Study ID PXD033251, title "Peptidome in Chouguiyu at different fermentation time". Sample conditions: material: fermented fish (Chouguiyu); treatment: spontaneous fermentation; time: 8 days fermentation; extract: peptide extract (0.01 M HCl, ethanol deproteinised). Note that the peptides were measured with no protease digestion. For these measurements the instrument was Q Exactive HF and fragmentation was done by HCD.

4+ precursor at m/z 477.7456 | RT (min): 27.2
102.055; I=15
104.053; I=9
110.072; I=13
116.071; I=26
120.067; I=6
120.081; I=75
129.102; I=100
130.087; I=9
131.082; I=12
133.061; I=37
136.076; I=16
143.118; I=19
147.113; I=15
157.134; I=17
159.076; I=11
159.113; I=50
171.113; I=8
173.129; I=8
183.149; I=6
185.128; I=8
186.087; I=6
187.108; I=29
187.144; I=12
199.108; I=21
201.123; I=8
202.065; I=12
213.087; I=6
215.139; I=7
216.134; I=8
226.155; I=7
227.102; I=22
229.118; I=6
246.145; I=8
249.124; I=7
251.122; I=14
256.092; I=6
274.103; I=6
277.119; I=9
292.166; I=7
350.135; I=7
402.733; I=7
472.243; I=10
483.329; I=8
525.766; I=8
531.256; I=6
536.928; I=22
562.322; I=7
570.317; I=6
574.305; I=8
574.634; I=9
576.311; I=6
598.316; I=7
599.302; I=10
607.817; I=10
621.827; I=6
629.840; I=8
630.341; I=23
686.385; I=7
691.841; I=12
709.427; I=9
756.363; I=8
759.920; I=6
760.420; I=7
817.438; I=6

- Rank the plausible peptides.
  SVIPEGQFMDNKKASEK - 99%

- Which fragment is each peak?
  147.113 y1 | 562.322 y5 | 402.733 y7^2 | 525.766 y9^2 | 599.302 y10^2 | 691.841 y12^2 | 756.363 y13^2 | 536.928 y14^3 | 187.108 b2 | 129.102 y1-18 | 130.087 y1-17 | 159.113 a2 | 102.055 imm E | 104.053 imm M | 120.081 imm F

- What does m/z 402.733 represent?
  The annotation at m/z 402.733 is y7^2, which stands for the last 7 residues (NKKASEK), charge 2+.

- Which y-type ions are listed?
  y1, y5, y7, y9, y10, y12, y13 and y14.

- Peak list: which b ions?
  b2.